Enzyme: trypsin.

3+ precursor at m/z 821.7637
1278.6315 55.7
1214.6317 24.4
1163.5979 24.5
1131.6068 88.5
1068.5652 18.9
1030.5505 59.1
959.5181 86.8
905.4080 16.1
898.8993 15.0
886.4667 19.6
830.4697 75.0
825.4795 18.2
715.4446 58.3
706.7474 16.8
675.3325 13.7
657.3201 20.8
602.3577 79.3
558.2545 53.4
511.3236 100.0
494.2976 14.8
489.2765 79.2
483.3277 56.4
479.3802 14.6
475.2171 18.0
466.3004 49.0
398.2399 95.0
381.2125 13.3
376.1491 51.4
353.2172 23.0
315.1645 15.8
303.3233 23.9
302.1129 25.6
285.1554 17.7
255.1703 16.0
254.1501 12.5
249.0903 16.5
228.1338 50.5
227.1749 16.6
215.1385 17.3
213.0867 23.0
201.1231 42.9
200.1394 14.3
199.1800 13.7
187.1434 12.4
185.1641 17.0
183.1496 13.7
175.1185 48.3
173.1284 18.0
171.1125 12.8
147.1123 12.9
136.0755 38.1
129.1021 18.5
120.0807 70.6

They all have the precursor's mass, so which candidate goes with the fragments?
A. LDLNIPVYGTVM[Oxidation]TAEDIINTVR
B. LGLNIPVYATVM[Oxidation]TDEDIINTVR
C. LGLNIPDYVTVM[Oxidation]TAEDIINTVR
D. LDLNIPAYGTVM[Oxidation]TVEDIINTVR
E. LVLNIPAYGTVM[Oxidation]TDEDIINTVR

Candidate C, LGLNIPDYVTVM[Oxidation]TAEDIINTVR. Matched b and y ions per candidate: 9 for A, 9 for B, 13 for C, 6 for D and 6 for E.

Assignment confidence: firm
Interpreted peaks:
  511.32 b5
  398.24 b4
  1131.61 y10
  959.52 y8
  602.36 y5
  489.28 y4
  830.47 y7
  1030.55 y9
  715.44 y6
  483.33 a5
  1278.63 y11
  376.15 internal-PDY
  228.13 internal-LN
  175.12 y1
  201.12 internal-VT
  136.08 immonium Y
  1214.63 y11-CH4SO
  213.09 internal-PD
  886.47 b8
  1068.57 b10-H2O
  475.22 internal-PDYV
  173.13 internal-VT-CO
  285.16 internal-GLN
  227.17 internal-II
  249.09 internal-M[Oxidation]T
  315.16 internal-NTV
  494.30 b5-NH3
  200.14 internal-LN-CO
  199.18 internal-II-CO
  675.33 internal-PDYVTV
  381.21 b4-NH3
  171.11 b2